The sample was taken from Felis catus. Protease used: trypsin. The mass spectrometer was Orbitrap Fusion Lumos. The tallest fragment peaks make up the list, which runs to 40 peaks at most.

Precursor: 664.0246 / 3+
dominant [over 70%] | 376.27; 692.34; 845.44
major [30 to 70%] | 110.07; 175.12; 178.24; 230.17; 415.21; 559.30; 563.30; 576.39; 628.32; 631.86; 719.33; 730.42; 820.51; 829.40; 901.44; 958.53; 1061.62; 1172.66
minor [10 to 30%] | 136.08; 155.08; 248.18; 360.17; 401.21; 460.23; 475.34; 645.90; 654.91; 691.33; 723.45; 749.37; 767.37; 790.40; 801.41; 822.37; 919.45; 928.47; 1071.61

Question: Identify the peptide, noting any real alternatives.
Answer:
#1 (tmt)-QSNC(cam)VTLLDTNQIVR (prob. 99%)

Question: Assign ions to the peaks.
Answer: 175.12 y1 | 230.17 whole tag | 559.30 b3 | 691.33 a4 | 719.33 b4 | 730.42 y6 | 845.44 y7 | 901.44 b6-H2O | 919.45 b6 | 958.53 y8 | 1071.61 y9 | 1172.66 y10
Probably co-isolated: (tmt)-FADEHVPGSPFTVK(tmt) (3+, m/z 663.70): 376.27 y1 | 475.34 y2 | 563.30 b3 | 576.39 y3 | 692.34 b4 | 723.45 y4 | 820.51 y5 | 829.40 b5 | 928.47 b6 | 1061.62 y8